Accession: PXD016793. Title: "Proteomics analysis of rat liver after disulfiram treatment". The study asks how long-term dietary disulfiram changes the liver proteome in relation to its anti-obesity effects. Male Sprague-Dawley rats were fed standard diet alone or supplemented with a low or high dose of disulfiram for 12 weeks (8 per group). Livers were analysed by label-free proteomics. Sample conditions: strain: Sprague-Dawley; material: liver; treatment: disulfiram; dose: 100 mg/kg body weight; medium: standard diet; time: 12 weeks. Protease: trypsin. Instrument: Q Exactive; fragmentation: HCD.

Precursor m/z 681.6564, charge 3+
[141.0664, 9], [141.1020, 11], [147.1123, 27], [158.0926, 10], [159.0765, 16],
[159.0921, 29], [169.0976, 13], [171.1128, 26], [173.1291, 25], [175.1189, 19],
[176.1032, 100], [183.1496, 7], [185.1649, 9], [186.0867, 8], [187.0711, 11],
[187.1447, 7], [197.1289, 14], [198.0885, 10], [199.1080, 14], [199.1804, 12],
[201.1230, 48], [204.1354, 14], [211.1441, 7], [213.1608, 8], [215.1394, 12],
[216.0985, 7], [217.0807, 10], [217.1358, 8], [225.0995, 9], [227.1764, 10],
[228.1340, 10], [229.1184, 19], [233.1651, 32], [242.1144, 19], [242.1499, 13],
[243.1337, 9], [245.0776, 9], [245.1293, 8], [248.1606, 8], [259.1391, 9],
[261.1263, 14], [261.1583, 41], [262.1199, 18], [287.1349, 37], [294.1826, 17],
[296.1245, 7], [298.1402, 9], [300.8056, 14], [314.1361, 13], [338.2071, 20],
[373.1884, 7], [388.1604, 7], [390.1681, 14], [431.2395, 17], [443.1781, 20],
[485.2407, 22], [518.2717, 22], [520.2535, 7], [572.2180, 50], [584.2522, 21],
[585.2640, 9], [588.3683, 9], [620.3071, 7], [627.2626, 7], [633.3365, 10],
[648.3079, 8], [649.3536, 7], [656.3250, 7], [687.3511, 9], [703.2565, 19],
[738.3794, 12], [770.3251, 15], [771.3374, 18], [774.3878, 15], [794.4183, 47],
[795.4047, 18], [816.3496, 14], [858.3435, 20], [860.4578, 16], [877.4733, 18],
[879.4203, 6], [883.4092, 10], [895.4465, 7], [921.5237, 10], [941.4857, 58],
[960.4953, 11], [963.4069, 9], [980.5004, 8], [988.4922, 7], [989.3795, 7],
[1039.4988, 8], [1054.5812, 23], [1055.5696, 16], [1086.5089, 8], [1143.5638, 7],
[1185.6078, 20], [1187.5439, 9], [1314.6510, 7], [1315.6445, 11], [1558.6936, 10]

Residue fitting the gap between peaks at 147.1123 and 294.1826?
For a gap of 147.0703, the match is phenylalanine (F), with residue mass 147.0684.

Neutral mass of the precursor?
2041.947 Da [(m/z − 1.00728) × 3].

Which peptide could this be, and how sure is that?
[+57.0215]-TQPTDEEMLFIYSHFK (good)

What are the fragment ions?
mz,ion
941.4857,y7
572.2180,internal PTDEE
794.4183,y6
287.1349,b2
147.1123,y1
1054.5812,y8
518.2717,y4
485.2407,b4
858.3435,b7
443.1781,internal PTDE
1185.6078,y9
703.2565,internal PTDEEM
294.1826,y2
431.2395,y3
159.0765,b1
314.1361,internal PTD
1315.6445,y10 M+1
259.1391,a2
388.1604,internal YSH
1314.6510,y10
989.3795,b8
296.1245,internal PTD-H2O

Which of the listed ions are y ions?
y1, y2, y3, y4, y6, y7, y8, y9 and y10.

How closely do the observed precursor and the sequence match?
Error in ppm: +0.9 (calculated m/z 681.6558).

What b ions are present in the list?
b1, b2, b4, b7 and b8.

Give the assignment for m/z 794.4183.
m/z 794.4183, ion y6, the last 6 residues (IYSHFK), charge 1+.